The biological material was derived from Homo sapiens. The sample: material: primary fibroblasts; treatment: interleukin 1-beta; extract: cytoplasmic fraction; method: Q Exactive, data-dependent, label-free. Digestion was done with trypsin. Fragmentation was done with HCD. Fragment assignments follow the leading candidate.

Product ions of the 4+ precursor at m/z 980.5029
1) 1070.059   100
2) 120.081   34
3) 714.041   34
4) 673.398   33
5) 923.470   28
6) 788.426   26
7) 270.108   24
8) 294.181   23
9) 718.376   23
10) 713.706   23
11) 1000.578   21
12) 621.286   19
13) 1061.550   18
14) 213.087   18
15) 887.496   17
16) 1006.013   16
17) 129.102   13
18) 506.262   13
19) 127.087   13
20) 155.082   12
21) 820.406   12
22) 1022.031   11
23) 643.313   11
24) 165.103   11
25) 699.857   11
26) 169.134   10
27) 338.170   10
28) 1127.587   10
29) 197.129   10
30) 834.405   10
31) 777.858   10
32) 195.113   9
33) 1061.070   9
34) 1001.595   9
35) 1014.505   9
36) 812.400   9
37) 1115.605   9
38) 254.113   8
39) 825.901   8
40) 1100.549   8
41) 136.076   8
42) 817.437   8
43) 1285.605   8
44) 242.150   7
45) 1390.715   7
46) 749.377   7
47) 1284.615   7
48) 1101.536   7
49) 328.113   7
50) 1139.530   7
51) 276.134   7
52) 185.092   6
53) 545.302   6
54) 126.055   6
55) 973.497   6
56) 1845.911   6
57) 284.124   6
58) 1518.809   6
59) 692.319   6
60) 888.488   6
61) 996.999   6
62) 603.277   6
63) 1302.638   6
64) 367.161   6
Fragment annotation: 673.398: y6, 788.426: y7, 887.496: y8, 1000.578: y9, 1115.605: y10, 817.437: y14(2+), 923.470: y16(2+), 1070.059: y19(2+), 713.706: y19(3+), 155.082: b2, 270.108: b3, 367.161: b4, 777.858: b15(2+), 834.405: b16(2+), 129.102: y1-H2O, 1061.550: y19-NH3(2+), 127.087: a2, 169.134: int PV-CO, 185.092: int PS, 195.113: int PP, 197.129: int PV, 213.087: int PD, 276.134: int FQ, 294.181: int PPV, 328.113: int PDD, 506.262: int PPVPD, 603.277: int PDDKF, 621.286: int PPVPDD, 120.081: immonium F, 714.041: y19(3+) isotope
Potential peptides:
- GPDPSSPAFRIEDANLIPPVPDDKFQDLVDAVRAEK (confidence 0.90)
PTMs: none
Elemental formula: C174H272N46O57
Calculated monoisotopic mass: 3917.9799 Da
Matched intensity: 66%
Cleavages seen: 13 of 35
From protein: Thrombospondin-1 (THBS1, P07996)
Position in protein: 51-86
Protein's organism: Homo sapiens
Residues the ladder does not order: G1-P2, S5-N15, P18-V20, P21-D22, D23-Q26, A31-K36